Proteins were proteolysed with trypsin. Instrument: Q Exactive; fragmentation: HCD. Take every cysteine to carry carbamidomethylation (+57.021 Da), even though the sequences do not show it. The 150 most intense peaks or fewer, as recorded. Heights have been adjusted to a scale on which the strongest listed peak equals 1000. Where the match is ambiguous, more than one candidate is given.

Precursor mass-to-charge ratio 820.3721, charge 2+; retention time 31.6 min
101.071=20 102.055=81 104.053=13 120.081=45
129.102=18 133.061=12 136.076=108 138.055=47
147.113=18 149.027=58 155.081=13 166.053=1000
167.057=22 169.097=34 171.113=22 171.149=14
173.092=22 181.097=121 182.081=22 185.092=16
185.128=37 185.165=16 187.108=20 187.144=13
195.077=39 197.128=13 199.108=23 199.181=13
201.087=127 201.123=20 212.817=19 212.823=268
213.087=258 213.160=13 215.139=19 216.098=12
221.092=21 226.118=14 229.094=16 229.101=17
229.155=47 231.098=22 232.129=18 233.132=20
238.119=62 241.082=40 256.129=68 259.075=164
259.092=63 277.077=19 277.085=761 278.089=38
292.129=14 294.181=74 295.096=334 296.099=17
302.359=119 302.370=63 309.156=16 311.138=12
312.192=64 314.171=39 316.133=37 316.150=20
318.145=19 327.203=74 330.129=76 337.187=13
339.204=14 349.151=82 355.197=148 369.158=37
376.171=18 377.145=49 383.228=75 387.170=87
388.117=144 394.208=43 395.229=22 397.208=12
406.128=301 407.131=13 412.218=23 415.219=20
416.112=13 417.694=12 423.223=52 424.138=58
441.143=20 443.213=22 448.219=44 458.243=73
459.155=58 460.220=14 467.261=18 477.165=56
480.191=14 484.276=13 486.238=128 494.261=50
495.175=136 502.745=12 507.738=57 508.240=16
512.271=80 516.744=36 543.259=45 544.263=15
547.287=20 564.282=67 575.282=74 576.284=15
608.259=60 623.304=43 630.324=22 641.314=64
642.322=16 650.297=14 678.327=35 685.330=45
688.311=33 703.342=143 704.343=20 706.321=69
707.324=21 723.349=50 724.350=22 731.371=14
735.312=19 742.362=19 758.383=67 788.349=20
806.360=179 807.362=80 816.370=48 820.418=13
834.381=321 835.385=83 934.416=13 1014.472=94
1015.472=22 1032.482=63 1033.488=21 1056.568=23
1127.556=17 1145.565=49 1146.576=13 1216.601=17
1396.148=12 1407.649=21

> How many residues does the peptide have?
15 residues.

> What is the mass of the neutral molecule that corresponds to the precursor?
It comes to 1638.730 Da, via (m/z − 1.00728) × 2.

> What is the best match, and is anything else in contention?
MPSAVGYQPTLAEEM(+15.99)
ID confidence: secure

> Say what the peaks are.
imm. Q 101.071 | imm. E 102.055 | imm. M 104.053 | imm. Y 136.076 | y1 166.053 | y1 isotope 167.057 | int. AV 171.113 | int. AE-CO 173.092 | int. PT-H2O 181.097 | int. PS 185.092 | int. LA 185.128 | int. TL-CO 187.144 | int. TL-H2O 197.128 | int. PT 199.108 | int. AE 201.087 | int. TL 215.139 | int. GY 221.092 | int. QP 226.118 | b2 229.101 | y2-CH4SO 231.098 | int. PSA-H2O 238.119 | int. EE-H2O 241.082 | int. PSA 256.129 | int. EE 259.092 | y2-H2O 277.085 | y2-H2O isotope 278.089 | int. YQ 292.129 | int. PTL-H2O 294.181 | y2 295.096 | y2 isotope 296.099 | int. PTL 312.192 | int. LAE 314.171 | b3 316.133 | int. AEE 330.129 | int. GYQ 349.151 | int. PSAV 355.197 | b4-H2O 369.158 | int. PTLA 383.228 | b4 387.170 | y3-H2O 406.128 | y3-H2O isotope 407.131 | int. PSAVG 412.218 | int. TLAE 415.219 | y3 424.138 | int. LAEE 443.213 | int. VGYQ 448.219 | a5 458.243 | y4-H2O 477.165 | b5 486.238 | y4 495.175 | int. PTLAE 512.271 | b6 543.259 | y5-CH4SO 544.263 | int. PSAVGY 575.282 | int. PSAVGY isotope 576.284 | y5 608.259 | int. PTLAEE 641.314 | int. PTLAEE isotope 642.322 | a7 678.327 | b7-H2O 688.311 | b7 706.321 | b7 isotope 707.324 | y7-CH4SO 742.362 | y7-H2O 788.349 | y7 806.360 | y7 isotope 807.362 | b8-H2O 816.370 | b8 834.381 | b8 isotope 835.385 | y8 934.416 | b10-H2O 1014.472 | b10-H2O isotope 1015.472 | b10 1032.482 | y9-CH4SO 1033.488 | b11-H2O 1127.556 | b11 1145.565 | b11 isotope 1146.576 | b12 1216.601

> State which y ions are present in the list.
y1, y2, y3, y4, y5, y7 and y8.